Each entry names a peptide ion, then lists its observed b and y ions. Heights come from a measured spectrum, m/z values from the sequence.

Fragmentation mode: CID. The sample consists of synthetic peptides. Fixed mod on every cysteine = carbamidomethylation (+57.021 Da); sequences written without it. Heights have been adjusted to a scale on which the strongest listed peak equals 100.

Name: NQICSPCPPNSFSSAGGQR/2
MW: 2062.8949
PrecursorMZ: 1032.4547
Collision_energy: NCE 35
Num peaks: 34
356.193 6 b3
360.199 2 y3
417.220 6 y4
488.258 5 y5
516.224 5 b4
575.290 10 y6
603.255 10 b5
662.322 17 y7
700.308 2 b6
731.331 7 y14++
774.847 4 y15++
809.390 8 y8
854.862 9 y16++
860.339 22 b7
896.422 11 y9
911.404 26 y17++
957.392 3 b8
975.433 4 y18++
1010.465 3 y10
1107.518 7 y11
1168.487 5 b10
1204.571 100 y12
1255.519 3 b11
1364.601 5 y13
1402.588 10 b12
1461.654 52 y14
1489.620 5 b13
1548.686 28 y15
1576.652 3 b14
1647.689 5 b15
1704.710 2 b16
1708.717 17 y16
1821.801 3 y17
1889.791 4 b18

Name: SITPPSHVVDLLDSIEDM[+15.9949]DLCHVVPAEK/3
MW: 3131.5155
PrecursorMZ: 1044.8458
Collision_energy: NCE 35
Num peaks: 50
444.245 44 y4
470.239 2 y8++
496.277 2 b5
526.781 4 y9++
543.314 9 y5
642.382 4 y6
657.813 5 y11++
715.326 4 y12++
720.367 4 b7
731.383 4 b14++
779.441 9 y7
819.436 4 b8
836.389 4 y14++
852.446 4 b16++
879.906 11 y15++
909.960 5 b17++
918.504 4 b9
937.419 25 y16++
939.472 20 y8
983.477 9 b18++
993.961 5 y17++
1033.531 16 b10
1052.556 7 y9
1097.533 15 b20++
1108.016 4 y19++
1146.615 5 b11
1157.551 9 y20++
1167.583 5 y10
1177.548 5 b21++
1207.085 5 y21++
1246.078 11 b22++
1259.699 7 b12
1275.614 4 y22++
1295.612 29 b23++
1314.618 4 y11
1319.130 5 y23++
1345.146 100 b24++
1367.657 18 y24++
1374.726 9 b13
1393.672 9 b25++
1416.183 47 y25++
1429.191 4 b26++
1429.645 9 y12
1461.758 4 b14
1466.707 11 y26++
1493.712 5 b27++
1558.688 4 y13
1574.842 2 b15
1758.804 2 y15
1818.912 4 b17

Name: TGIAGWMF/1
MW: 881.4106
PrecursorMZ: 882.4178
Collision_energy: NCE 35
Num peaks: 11
272.160 1 b3
297.127 6 y2
343.198 1 b4
400.219 3 b5
483.206 6 y3
540.228 12 y4
586.298 74 b6
611.265 19 y5
717.339 100 b7
724.349 10 y6
781.370 3 y7

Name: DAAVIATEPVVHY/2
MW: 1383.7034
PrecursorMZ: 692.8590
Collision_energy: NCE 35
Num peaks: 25
258.108 24 b3
319.140 21 y2
357.177 53 b4
418.208 4 y3
458.232 2 y8++
470.261 32 b5
514.774 7 y9++
517.277 6 y4
541.298 52 b6
564.308 12 y10++
599.827 10 y11++
602.322 16 b12++
614.330 100 y5
635.346 6 y12++
642.346 41 b7
743.372 41 y6
771.388 41 b8
844.420 69 y7
868.441 4 b9
915.457 88 y8
967.509 3 b10
1028.541 97 y9
1066.578 21 b11
1127.609 9 y10
1198.647 2 y11

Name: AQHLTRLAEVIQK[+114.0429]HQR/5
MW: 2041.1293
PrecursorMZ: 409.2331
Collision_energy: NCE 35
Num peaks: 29
175.119 2 y1
200.103 3 b2
220.622 2 y3++
270.816 2 y5+++
297.843 1 b8+++
303.178 5 y2
308.510 10 y6+++
337.162 3 b3
340.858 6 b9+++
341.691 22 y4++
354.201 3 b6++
373.880 2 b10+++
384.548 3 y8+++
440.236 5 y3
446.262 9 b8++
450.246 1 b4
454.261 2 b12+++
462.262 100 y6++
497.955 4 y11+++
510.783 74 b9++
511.796 26 y7++
531.638 5 y12+++
534.974 2 b13+++
551.294 3 b5
560.317 27 b10++
569.332 6 y13+++
576.318 3 y8++
616.859 1 b11++
682.374 2 y4

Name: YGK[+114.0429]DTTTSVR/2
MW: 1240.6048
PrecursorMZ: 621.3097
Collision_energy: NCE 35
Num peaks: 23
221.092 2 b2
274.187 6 y2
282.161 1 y5++
361.219 32 y3
390.680 1 b6++
441.204 2 b7++
462.267 20 y4
463.230 67 b3
484.720 4 b8++
511.267 99 y8++
534.254 3 b9++
539.778 48 y9++
563.315 42 y5
578.257 31 b4
664.362 39 y6
679.305 12 b5
779.389 100 y7
780.352 32 b6
881.400 7 b7
968.432 3 b8
1021.527 2 y8
1067.500 12 b9
1078.549 5 y9

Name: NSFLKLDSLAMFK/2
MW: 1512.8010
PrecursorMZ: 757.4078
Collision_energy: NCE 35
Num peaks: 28
294.181 17 y2
349.151 54 b3
425.222 16 y3
462.235 12 b4
462.747 1 y8++
496.259 17 y4
526.794 6 y9++
545.301 4 b10++
583.336 10 y10++
590.330 6 b5
609.343 10 y5
610.821 10 b11++
656.870 51 y11++
684.355 10 b12++
696.375 36 y6
700.386 23 y12++
703.414 30 b6
811.402 46 y7
818.441 22 b7
905.473 1 b8
924.486 100 y8
1018.557 10 b9
1052.581 71 y9
1089.594 13 b10
1165.665 38 y10
1220.634 19 b11
1312.733 6 y11
1367.703 12 b12

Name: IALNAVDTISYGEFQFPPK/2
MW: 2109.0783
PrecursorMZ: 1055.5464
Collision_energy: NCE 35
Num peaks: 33
341.218 11 y3
483.293 2 b5
488.287 10 y4
582.361 4 b6
600.290 3 y10++
616.345 3 y5
697.388 7 b7
763.414 14 y6
764.870 5 y13++
798.436 9 b8
814.404 10 y14++
849.922 4 y15++
892.456 9 y7
906.944 12 y16++
911.520 19 b9
949.478 64 y8
963.486 3 y17++
998.552 9 b10
1112.541 42 y9
1161.615 9 b11
1199.573 100 y10
1218.636 11 b12
1312.657 15 y11
1347.679 5 b13
1413.705 9 y12
1494.747 3 b14
1528.732 35 y13
1622.806 16 b15
1627.800 16 y14
1698.837 2 y15
1769.875 33 b16
1866.927 7 b17
1963.980 1 b18

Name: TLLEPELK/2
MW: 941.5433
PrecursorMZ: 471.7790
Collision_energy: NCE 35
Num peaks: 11
215.139 35 b2
260.197 4 y2
328.223 7 b3
364.713 4 y6++
421.255 2 y7++
457.266 7 b4
486.292 11 y4
615.335 16 y5
683.361 3 b6
728.419 100 y6
796.445 1 b7